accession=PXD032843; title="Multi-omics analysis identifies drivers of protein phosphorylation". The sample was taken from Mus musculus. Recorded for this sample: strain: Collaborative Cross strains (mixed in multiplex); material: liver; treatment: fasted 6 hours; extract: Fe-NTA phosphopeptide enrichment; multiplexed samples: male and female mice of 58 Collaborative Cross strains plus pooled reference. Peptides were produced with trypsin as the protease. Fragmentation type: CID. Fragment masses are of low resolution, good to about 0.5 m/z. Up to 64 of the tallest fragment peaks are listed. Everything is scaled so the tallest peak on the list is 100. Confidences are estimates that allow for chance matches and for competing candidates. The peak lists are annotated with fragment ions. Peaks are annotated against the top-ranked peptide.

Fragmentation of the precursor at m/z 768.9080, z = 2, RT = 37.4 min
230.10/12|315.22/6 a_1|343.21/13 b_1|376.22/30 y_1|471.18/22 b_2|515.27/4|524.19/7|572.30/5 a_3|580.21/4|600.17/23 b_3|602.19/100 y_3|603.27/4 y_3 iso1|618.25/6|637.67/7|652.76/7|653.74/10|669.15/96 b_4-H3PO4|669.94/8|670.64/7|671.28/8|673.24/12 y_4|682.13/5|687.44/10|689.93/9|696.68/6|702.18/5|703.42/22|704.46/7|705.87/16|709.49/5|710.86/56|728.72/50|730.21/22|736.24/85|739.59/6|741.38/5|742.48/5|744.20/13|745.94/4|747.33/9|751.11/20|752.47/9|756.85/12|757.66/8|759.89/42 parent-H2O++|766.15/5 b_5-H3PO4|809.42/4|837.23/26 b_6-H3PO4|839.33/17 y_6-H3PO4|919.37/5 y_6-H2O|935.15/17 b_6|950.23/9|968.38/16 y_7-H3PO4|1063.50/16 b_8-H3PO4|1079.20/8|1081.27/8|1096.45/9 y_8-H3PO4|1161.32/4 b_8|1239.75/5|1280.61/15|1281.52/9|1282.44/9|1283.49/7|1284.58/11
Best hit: (tmt)-LQES(ph)PAPEK(tmt)
Est. probability: 99%
Modifications: a TMT 6/10/11-plex tag on the N-terminus, phosphorylation on S4 and a TMT 6/10/11-plex tag on K9 | Elemental formula: C59[13C]8H112N13[15N]2O23P | Calculated mass: 1535.8002 Da | Backbone bonds with an ion: 6 of 8 | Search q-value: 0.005 | Measured neutral mass: 1535.801 Da